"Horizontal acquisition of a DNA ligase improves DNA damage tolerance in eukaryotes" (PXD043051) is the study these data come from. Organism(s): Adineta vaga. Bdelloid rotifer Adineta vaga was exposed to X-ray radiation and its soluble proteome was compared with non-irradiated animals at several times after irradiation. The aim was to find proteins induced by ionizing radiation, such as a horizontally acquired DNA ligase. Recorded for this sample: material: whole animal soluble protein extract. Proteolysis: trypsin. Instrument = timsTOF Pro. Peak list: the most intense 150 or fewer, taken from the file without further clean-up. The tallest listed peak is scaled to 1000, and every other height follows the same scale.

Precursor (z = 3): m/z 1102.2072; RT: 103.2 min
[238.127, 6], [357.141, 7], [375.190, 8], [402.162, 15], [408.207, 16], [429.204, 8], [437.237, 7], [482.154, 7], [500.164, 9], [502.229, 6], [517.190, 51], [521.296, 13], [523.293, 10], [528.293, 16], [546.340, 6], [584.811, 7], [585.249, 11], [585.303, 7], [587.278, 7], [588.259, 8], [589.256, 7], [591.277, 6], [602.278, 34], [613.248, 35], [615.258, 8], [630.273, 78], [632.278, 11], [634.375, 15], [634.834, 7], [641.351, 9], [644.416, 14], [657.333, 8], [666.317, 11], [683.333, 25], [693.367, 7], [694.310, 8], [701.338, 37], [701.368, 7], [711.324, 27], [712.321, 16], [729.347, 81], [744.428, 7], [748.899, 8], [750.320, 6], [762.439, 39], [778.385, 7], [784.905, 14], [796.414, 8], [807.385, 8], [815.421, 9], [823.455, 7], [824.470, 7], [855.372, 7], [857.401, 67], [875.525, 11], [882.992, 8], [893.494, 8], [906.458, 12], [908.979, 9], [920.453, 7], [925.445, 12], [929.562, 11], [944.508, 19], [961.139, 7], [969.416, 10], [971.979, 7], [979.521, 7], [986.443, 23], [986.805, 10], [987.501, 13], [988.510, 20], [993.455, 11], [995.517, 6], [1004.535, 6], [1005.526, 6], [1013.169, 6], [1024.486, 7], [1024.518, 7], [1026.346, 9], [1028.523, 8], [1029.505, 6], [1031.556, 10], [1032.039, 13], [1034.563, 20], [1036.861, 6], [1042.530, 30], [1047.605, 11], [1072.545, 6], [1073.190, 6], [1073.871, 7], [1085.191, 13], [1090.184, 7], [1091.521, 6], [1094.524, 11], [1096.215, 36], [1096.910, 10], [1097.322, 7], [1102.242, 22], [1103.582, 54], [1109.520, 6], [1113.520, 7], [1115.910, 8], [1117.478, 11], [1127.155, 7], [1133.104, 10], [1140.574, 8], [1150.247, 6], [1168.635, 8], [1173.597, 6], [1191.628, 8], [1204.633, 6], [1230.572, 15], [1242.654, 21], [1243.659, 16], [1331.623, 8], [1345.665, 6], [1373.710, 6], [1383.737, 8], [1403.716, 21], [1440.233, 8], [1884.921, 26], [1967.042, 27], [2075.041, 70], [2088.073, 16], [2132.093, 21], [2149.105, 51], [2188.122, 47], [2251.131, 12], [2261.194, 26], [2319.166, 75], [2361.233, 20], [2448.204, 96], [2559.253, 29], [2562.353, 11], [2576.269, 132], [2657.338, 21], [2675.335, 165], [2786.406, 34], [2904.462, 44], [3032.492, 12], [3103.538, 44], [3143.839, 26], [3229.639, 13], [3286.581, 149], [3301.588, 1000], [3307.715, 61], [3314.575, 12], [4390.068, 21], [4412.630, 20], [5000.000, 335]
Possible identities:
  SNAEDIVQEMLTYLETADYTIREEMVLK: 90%
Modifications: none
Elemental formula: C143H230N34O51S2
Precursor error: +3.2 ppm
Bonds covered: 14 of 27
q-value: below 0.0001
Measured neutral mass: 3303.600 Da
Assignments:
b4	402.162
b5-NH3	500.164
b5	517.190
a6	602.278
b6-NH3	613.248
b6	630.273
y10++	641.351
b7	729.347
y13++	784.905
b8	857.401
b9-NH3	969.416
b9	986.443
y16++	987.501
y17-NH3++	1029.505
y27+++	1073.190
b10	1117.478
b11	1230.572
b12	1331.623
y17	2075.041
y18	2188.122
y19	2319.166
y20	2448.204
y21-NH3	2559.253
y21	2576.269
y22-H2O	2657.338
y22	2675.335
y25	3032.492
y26	3103.538
Apparently also in the isolation window: EIEDTILEVLSSSAGNLLENETAIQILSSSK, charge 3, m/z 1101.91; its peaks: y4 408.207, y5 521.296, y6 634.375, b6 701.338, y7 762.439, y8 875.525, b9 1042.530, y10 1047.605, b11 1242.654, y21 2149.105